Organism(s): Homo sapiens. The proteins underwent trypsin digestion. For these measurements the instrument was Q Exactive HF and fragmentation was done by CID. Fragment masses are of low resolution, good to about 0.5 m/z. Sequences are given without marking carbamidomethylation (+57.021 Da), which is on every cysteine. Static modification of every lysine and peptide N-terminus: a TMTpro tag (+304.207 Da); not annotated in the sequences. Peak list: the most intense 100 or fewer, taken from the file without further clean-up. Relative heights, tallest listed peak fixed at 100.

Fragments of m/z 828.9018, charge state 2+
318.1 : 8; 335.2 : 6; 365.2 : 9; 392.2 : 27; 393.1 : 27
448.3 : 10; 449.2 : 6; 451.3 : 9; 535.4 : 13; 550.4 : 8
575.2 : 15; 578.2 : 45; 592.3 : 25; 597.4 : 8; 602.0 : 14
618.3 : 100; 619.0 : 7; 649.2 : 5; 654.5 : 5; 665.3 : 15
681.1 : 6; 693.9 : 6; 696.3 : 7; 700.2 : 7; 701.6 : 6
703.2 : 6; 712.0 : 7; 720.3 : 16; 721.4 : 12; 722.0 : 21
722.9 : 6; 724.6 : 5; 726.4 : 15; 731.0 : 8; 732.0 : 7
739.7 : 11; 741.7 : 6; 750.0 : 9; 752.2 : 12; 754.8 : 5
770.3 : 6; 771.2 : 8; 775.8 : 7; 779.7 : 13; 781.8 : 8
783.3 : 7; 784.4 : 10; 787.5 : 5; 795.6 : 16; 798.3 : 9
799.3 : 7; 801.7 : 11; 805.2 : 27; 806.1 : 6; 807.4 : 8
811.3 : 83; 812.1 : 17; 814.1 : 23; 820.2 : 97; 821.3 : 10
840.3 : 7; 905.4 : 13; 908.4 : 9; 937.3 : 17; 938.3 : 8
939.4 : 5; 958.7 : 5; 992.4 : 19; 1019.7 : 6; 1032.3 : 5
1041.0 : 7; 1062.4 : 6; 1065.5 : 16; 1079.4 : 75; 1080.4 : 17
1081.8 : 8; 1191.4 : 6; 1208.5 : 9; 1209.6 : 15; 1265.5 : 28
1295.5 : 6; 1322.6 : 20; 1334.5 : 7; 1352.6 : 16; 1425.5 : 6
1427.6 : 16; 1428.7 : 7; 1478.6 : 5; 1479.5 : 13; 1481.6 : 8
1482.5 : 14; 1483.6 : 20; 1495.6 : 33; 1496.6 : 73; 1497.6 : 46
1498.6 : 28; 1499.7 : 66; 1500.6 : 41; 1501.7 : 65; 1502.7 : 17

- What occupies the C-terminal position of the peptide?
  Arginine, i.e. R.

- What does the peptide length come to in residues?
  A total of 13 residues.

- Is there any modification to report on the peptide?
  Negative.

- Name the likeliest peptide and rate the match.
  {"SGESSANQGSLCR": "firm"}

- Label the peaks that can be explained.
  318.1 is y2-17 | 335.2 is y2 | 392.2 is b1 | 448.3 is y3 | 449.2 is b2 | 550.4 is a3 | 578.2 is b3 | 592.3 is y5 | 665.3 is b4 | 720.3 is y6 | 752.2 is b5 | 820.2 is precursor-18^2+ | 905.4 is y8 | 992.4 is y9 | 1062.4 is y10-17 | 1065.5 is b8 | 1079.4 is y10 | 1080.4 is y10 iso1 | 1208.5 is y11 | 1209.6 is b10 | 1265.5 is y12 | 1322.6 is b11 | 1482.5 is b12

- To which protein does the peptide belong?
  IQ domain-containing protein C (IQCC, Q4KMZ1), residues 106 to 118.

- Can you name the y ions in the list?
  y2, y3, y5, y6, y8, y9, y10, y11 and y12.